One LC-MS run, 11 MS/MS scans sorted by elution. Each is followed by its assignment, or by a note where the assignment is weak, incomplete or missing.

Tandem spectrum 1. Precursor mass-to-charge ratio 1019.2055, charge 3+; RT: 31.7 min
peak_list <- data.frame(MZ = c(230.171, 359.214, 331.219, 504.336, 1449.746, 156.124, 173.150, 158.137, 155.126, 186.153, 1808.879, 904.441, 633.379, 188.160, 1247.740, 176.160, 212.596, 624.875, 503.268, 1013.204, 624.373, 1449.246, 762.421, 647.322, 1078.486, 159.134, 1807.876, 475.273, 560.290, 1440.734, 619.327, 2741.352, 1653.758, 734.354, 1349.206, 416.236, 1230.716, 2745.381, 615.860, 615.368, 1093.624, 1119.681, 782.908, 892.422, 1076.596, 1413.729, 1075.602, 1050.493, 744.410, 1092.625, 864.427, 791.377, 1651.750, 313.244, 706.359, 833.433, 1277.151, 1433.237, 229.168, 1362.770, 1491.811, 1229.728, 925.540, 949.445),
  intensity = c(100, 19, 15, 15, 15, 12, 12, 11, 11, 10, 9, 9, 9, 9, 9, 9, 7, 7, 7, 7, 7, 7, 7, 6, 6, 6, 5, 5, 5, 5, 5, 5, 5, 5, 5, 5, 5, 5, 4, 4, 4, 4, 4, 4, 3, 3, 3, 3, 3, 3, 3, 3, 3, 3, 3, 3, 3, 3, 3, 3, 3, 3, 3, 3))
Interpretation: [TMT6plex]-EGSGSSGTWEQK[TMT6plex]EDQK[TMT6plex]EEK[TMT6plex], 70%
Observed mass: 3054.595 Da
Labelled peaks:
y5: 1119.681
y18^2: 1349.206
b1: 359.214
b2: 416.236
b3: 503.268
b4: 560.290
b5: 647.322
b6: 734.354
b7: 791.377
b8: 892.422
a1: 331.219
a3: 475.273
a5: 619.327
a6: 706.359
a8: 864.427
p-18^3: 1013.204
int. EQK[TMT6plex]: 615.368
int. EQK[TMT6plex]E: 744.410
cleaved tag: 230.171

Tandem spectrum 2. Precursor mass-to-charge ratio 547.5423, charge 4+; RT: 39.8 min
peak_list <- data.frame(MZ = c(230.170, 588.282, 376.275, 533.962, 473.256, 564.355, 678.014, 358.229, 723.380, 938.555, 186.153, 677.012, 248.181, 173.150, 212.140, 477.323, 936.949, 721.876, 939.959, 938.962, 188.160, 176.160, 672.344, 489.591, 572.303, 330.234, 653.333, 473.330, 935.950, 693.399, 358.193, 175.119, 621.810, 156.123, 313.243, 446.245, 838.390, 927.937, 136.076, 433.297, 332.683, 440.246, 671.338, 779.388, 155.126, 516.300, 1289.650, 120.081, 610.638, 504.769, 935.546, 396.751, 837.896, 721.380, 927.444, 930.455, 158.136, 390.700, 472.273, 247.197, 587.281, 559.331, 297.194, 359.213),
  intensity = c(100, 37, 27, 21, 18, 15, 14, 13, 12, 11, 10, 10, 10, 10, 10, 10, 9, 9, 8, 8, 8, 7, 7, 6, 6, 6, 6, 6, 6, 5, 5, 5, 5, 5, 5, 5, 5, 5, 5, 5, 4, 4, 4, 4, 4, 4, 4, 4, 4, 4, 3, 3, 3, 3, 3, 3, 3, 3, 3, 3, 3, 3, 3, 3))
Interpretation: [TMT6plex]-QDDLGK[TMT6plex]GGNEESTK[TMT6plex] with a sodium ion in place of a proton (+21.982 Da) (unlocalised), 90%
Observed mass: 2186.140 Da
Labelled peaks:
y1: 376.275
y2: 477.323
y3: 564.355
y4: 693.399
y11^3: 533.962
y12^3: 572.303
b1: 358.229
b2: 473.256
b3: 588.282
a1: 330.234
cleaved tag: 230.170

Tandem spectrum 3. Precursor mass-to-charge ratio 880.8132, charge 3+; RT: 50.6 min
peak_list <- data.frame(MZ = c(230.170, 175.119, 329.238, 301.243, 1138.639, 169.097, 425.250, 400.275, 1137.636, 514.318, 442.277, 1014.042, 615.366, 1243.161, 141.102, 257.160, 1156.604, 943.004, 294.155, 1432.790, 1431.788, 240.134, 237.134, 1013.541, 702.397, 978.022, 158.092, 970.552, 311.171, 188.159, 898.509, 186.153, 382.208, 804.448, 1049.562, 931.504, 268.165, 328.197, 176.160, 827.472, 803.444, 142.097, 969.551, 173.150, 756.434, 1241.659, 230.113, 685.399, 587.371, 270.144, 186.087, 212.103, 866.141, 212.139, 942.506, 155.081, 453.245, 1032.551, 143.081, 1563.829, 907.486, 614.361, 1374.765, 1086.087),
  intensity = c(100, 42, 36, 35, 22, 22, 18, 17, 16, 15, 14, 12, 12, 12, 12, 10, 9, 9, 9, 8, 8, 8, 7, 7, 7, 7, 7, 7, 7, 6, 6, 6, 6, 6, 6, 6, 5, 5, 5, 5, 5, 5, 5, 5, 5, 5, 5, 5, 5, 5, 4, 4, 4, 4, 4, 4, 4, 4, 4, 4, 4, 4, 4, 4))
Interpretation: [TMT6plex]-VANTSTQTM[Oxidation]GPR[Methyl]PAAAAAAATPAVR, 75%; [TMT6plex]-VANTSTQTMGP[Oxidation]R[Methyl]PAAAAAAATPAVR, 10%
Observed mass: 2639.418 Da
Labelled peaks (first sequence):
y1: 175.119
y4: 442.277
y6: 614.361
y7: 685.399
y8: 756.434
y9: 827.472
y10: 898.509
y11: 969.551
y13: 1137.636
b1: 329.238
b2: 400.275
b3: 514.318
b4: 615.366
b5: 702.397
b6: 803.444
b7: 931.504
b8: 1032.551
y1-17: 158.092
y2-17: 257.160
y3-17: 328.197
y4-17: 425.250
a1: 301.243
a4: 587.371
int. PA-28: 141.102
int. AA: 143.081
int. GP: 155.081
int. PA: 169.097
int. AN: 186.087
int. TQ-18: 212.103
int. TQ: 230.113
int. PAA: 240.134
int. PAV: 268.165
int. ATP: 270.144
int. PAAA: 311.171
int. PAAAA: 382.208
int. PAAAAA: 453.245
cleaved tag: 230.170

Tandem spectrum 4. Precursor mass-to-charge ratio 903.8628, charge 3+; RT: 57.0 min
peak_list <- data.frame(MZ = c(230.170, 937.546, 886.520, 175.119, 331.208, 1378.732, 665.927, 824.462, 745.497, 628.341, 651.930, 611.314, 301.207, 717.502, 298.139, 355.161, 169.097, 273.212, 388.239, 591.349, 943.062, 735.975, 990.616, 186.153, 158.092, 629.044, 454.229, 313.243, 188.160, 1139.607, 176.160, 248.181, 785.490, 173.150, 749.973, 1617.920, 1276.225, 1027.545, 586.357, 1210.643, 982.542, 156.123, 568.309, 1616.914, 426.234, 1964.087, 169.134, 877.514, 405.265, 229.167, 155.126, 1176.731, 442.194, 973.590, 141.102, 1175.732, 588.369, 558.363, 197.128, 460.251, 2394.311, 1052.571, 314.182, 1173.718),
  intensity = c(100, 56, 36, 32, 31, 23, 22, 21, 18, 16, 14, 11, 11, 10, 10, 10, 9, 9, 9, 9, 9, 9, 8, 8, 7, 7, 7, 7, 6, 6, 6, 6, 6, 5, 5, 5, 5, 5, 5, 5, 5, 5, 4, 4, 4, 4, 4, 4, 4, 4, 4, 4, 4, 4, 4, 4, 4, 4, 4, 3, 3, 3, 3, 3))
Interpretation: [TMT6plex]-ASK[TMT6plex]PMK[TMT6plex]PAASDLPVPAEGVR selected as M+1, 99%
Explained intensity: 78%
Observed mass: 2708.567 Da (M+1 peak)
Order not shown by the fragments: P4-M5, P7-A8, P13-V14, P15-A16, G18-V19
Labelled peaks:
y1: 175.119
y3: 331.208
y4: 460.251
y6: 628.341
y8: 824.462
y9: 937.546
y10: 1052.571
y11: 1139.607
y12: 1210.643
y14: 1378.732
y17: 1964.087
y17^2: 982.542
b1: 301.207
b2: 388.239
b3: 745.497
b5: 973.590
b6^2: 665.927
b8^2: 749.973
b9^2: 785.490
b11^2: 886.520
b12^2: 943.062
y1-17: 158.092
y3-17: 314.182
y6-17: 611.314
b11-18^2: 877.514
a1: 273.212
a3: 717.502
int. PA-28: 141.102
int. PA: 169.097
int. PV-28: 169.134
int. PV: 197.128
int. PAE: 298.139
int. PAEG: 355.161
int. PAASD: 442.194
int. PAEGV: 454.229
int. K[TMT6plex]PM: 586.357
cleaved tag: 230.170

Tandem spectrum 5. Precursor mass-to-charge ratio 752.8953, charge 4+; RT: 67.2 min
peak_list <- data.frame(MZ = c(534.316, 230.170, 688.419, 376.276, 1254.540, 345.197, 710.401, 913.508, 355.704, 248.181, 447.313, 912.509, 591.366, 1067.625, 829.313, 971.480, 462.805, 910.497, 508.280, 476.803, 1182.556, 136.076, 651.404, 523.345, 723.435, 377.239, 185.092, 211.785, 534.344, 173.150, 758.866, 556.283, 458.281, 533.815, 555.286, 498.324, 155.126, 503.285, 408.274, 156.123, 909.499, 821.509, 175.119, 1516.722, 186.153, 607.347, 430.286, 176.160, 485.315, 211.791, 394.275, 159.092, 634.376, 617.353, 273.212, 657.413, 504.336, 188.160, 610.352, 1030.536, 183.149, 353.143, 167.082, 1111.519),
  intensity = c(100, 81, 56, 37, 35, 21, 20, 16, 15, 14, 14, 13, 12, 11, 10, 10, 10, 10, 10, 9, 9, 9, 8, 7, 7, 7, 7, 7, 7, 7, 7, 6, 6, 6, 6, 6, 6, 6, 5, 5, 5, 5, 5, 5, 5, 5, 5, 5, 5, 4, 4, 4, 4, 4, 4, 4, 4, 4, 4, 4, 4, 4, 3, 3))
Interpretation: [TMT6plex]-DIK[TMT6plex]HDPSLQPWSASYDPGSAK[TMT6plex] with a sodium ion in place of a proton (+21.982 Da); the site is not settled, 90%
Observed mass: 3007.552 Da
Labelled peaks:
y1: 376.276
y2: 447.313
y3: 534.344
y4: 591.366
y5: 688.419
y12: 1516.722
y12^2: 758.866
y16^2: 971.480
b1: 345.197
b2: 458.281
b3^2: 408.274
b4^2: 476.803
b5: 1067.625
b5^2: 534.316
b7-18^2: 617.353
a2: 430.286
int. PS-18: 167.082
int. PS: 185.092
int. K[TMT6plex]HD: 610.352
int. IK[TMT6plex]HD: 723.435
imm(Y): 136.076
imm(W): 159.092
cleaved tag: 230.170

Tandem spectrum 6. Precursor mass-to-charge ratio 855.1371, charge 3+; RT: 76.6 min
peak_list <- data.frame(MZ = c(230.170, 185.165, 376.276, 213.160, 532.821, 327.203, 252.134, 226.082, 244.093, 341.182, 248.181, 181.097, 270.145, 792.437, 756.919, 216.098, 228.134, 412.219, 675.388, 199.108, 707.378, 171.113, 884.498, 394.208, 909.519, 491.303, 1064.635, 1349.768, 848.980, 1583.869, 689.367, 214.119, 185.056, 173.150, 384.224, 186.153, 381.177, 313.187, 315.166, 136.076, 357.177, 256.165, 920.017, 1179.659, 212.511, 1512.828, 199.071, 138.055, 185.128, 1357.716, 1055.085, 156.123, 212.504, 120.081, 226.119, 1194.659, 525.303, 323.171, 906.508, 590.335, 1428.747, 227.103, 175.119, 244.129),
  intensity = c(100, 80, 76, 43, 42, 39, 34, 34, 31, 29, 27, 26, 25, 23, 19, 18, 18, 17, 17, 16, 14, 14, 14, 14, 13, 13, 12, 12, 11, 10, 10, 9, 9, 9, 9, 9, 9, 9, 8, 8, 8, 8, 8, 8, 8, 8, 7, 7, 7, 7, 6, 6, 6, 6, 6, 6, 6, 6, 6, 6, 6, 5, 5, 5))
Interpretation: VINEPTAAALAYGLDK[TMT6plex]SEDK[TMT6plex], 99%
Explained intensity: 82%
Observed mass: 2562.389 Da
Order not shown by the fragments: V1-I2, E4-A7, G13-L14, S17-E18
Labelled peaks:
y1: 376.276
y2: 491.303
y4: 707.378
y5: 1064.635
y5^2: 532.821
y6: 1179.659
y6^2: 590.335
y8: 1349.768
y8^2: 675.388
y9: 1512.828
y9^2: 756.919
y10: 1583.869
y10^2: 792.437
y11^2: 848.980
y12^2: 884.498
y13^2: 920.017
b2: 213.160
b3: 327.203
y4-18: 689.367
a2: 185.165
int. GL: 171.113
int. PT-18: 181.097
int. AL: 185.128
int. PT: 199.108
int. AAA: 214.119
int. NE-28: 216.098
int. NE-18: 226.082
int. TAA-18: 226.119
int. EP: 227.103
int. IN: 228.134
int. NE: 244.093
int. TAA: 244.129
int. PTA-18: 252.134
int. AAL: 256.165
int. PTA: 270.145
int. TAAA: 315.166
int. PTAA: 341.182
int. INE: 357.177
int. PTAAA: 412.219
int. PTAAAL: 525.303
imm(Y): 136.076
cleaved tag: 230.170

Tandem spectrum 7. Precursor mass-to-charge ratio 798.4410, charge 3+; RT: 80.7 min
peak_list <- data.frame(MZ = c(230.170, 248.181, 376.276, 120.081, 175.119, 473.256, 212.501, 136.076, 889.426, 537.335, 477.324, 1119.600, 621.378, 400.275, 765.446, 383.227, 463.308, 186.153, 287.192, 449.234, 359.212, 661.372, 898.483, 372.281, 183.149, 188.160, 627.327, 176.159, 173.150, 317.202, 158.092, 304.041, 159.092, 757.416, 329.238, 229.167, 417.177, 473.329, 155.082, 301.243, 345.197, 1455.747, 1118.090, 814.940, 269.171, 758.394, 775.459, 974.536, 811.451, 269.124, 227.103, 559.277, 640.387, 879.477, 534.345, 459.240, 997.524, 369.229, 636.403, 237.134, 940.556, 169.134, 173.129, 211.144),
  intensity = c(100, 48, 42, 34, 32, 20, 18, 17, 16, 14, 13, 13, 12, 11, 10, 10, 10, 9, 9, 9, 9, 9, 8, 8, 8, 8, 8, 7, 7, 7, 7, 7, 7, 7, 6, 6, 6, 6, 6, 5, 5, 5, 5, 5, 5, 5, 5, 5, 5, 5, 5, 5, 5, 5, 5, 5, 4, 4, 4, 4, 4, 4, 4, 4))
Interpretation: [TMT6plex]-GIHVEIPGAQAESLGPLQVAR with a sodium ion in place of a proton (+21.982 Da) (unlocalised), 40%
Observed mass: 2392.301 Da
Labelled peaks:
y1: 175.119
y9: 940.556
y15^2: 758.394
y16^2: 814.940
y19^2: 997.524
b1: 287.192
b2: 400.275
b3: 537.335
b3^2: 269.171
b4: 636.403
b5: 765.446
b5^2: 383.227
y1-17: 158.092
a2: 372.281
cleaved tag: 230.170

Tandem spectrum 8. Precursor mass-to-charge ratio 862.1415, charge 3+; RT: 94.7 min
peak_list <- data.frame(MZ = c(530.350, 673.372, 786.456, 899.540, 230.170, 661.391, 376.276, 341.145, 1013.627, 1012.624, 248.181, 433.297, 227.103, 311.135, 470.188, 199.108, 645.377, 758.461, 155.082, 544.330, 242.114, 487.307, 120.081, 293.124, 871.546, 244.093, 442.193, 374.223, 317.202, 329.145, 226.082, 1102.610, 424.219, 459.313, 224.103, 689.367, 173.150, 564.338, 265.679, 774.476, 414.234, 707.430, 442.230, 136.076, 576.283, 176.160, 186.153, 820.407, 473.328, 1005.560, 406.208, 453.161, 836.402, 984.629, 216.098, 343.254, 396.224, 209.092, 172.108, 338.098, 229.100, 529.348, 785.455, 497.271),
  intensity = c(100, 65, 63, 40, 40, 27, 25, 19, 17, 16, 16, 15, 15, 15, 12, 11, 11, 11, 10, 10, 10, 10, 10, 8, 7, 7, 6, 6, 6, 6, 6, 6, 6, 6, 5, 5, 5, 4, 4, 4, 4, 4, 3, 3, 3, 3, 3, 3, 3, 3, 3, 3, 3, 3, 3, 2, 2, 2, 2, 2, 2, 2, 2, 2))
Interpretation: [TMT6plex]-SGLGELILPENEPGSSIMPGK[TMT6plex] selected as M+1, 85%
Explained intensity: 83%
Observed mass: 2583.403 Da (M+1 peak)
Order not shown by the fragments: P9-E12, G14-S16
Labelled peaks:
y1: 376.276
y2: 433.297
y3: 530.350
y3^2: 265.679
y4: 661.391
y5: 774.476
y8: 1005.560
y9: 1102.610
b1: 317.202
b2: 374.223
b3: 487.307
b4: 544.330
b5: 673.372
b6: 786.456
b7: 899.540
b8: 1012.624
a3: 459.313
a5: 645.377
a6: 758.461
a7: 871.546
a8: 984.629
int. PG: 155.082
int. PE-28: 199.108
int. PE-18: 209.092
int. EN-28: 216.098
int. PGS-18: 224.103
int. EN-18: 226.082
int. PE: 227.103
int. MP: 229.100
int. PGS: 242.114
int. EN: 244.093
int. PGSS: 329.145
int. PEN: 341.145
int. PGSSI: 442.230
int. PENE: 470.188
cleaved tag: 230.170
b8 iso1: 1013.627

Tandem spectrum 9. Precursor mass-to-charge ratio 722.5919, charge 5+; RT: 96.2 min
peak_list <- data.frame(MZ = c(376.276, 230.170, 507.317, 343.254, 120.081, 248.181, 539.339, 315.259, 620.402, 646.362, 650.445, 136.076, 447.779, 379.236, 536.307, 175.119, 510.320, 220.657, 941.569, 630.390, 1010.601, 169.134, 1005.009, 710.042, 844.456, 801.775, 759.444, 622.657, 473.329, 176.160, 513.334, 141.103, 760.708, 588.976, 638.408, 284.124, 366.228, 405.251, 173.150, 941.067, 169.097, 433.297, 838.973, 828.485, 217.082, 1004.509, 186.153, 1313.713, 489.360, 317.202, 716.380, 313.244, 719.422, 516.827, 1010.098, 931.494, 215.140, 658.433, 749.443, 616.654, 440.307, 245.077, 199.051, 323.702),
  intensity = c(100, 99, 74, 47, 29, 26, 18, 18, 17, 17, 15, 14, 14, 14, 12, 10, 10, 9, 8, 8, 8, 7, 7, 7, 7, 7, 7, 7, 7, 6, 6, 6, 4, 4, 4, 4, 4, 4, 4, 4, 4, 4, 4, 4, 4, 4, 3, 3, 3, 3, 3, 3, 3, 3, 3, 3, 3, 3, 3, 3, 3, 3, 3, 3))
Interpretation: [TMT6plex]-LPPIFAGNK[TMT6plex]EELIHHMDEVNDELMK[TMT6plex] selected as M+2, 75%; [TMT6plex]-LPPIFAGN[Deamidated]K[TMT6plex]EELIHHMDEVNDELMK[TMT6plex] selected as M+1, 10%
Observed mass: 3607.923 Da (M+2 peak)
Labelled peaks (first sequence):
y1: 376.276
y2: 507.317
y3: 620.402
y4: 749.443
b1: 343.254
b2: 440.307
b4: 650.445
b13^2: 941.067
a1: 315.259
int. DE-28: 217.082
int. DE: 245.077
imm(F): 120.081
cleaved tag: 230.170
b13^2 iso1: 941.569

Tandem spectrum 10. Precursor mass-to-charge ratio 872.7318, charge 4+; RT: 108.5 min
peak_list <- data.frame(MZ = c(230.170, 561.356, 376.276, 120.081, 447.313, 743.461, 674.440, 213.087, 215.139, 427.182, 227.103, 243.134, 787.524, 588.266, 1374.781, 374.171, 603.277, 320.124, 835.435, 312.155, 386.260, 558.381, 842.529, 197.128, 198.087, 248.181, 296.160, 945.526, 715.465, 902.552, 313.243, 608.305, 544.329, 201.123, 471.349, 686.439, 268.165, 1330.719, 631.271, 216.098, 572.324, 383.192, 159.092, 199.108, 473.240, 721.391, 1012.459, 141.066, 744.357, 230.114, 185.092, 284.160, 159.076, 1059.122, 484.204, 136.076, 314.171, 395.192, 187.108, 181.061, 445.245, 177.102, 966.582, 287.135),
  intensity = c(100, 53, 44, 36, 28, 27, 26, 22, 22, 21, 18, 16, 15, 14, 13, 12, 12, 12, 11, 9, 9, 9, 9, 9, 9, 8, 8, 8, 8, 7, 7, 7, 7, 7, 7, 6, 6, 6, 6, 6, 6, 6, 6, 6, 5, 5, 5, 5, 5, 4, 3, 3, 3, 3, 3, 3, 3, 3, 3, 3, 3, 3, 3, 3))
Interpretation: ELASQPDVDGFLVGGASLK[TMT6plex]PEFVDIINAK[TMT6plex], 90%
Explained intensity: 68%
Observed mass: 3486.898 Da
Order not shown by the fragments: E1-L2, S4-G10, F11-V13, G14-A16, S17-K19, P20-V23
Labelled peaks:
y1: 376.276
y2: 447.313
y3: 561.356
y4: 674.440
y5: 787.524
y6: 902.552
y10: 1374.781
y13^2: 966.582
y16^2: 1059.122
b2: 243.134
b3: 314.171
b10: 1012.459
y3-17: 544.329
b3-18: 296.160
b4-18: 383.192
b6-18: 608.305
a2: 215.139
int. GAS-18: 198.087
int. GAS: 216.098
int. ASQ: 287.135
int. PDV: 312.155
int. DGF: 320.124
int. PEF: 374.171
int. PDVD: 427.182
int. PEFV: 473.240
int. PDVDG: 484.204
int. SLK[TMT6plex]: 558.381
int. PEFVD: 588.266
int. PDVDGF: 631.271
imm(F): 120.081
cleaved tag: 230.170

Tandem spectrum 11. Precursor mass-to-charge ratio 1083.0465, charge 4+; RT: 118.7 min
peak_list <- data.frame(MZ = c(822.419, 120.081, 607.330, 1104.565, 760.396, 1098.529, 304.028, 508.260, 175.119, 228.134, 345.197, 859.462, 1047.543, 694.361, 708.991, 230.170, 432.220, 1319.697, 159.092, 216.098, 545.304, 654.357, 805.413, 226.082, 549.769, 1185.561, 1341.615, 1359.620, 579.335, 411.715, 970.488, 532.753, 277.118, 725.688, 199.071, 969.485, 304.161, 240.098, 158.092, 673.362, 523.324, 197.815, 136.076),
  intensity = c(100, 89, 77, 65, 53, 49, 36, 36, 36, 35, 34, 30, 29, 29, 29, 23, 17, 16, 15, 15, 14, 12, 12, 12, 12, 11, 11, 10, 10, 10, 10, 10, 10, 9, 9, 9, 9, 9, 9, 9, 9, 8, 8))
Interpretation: [TMT6plex]-DYVSQFESSSLGQQLNLNLLENWDTLGSTVSQLQER selected as M+1, 85%
Explained intensity: 82%
Observed mass: 4328.157 Da (M+1 peak)
Order not shown by the fragments: L11-L26, S28-T29
Labelled peaks:
y1: 175.119
y2: 304.161
y3: 432.220
y4: 545.304
y5: 673.362
y6: 760.396
y7: 859.462
y9: 1047.543
y10: 1104.565
b1: 345.197
b2: 508.260
b3: 607.330
b4: 694.361
b5: 822.419
b6: 969.485
b7: 1098.529
b8: 1185.561
b10: 1359.620
y1-17: 158.092
b10-18: 1341.615
a3: 579.335
int. SQ: 216.098
int. LN: 228.134
int. FE: 277.118
imm(F): 120.081
imm(Y): 136.076
imm(W): 159.092
cleaved tag: 230.170
b6 iso1: 970.488

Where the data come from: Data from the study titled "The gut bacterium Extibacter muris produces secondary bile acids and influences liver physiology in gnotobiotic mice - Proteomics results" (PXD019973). The sample was prepared from Mus musculus. The sample: material: liver. Proteolysis was carried out with trypsin. The mass spectrometer was Q Exactive HF.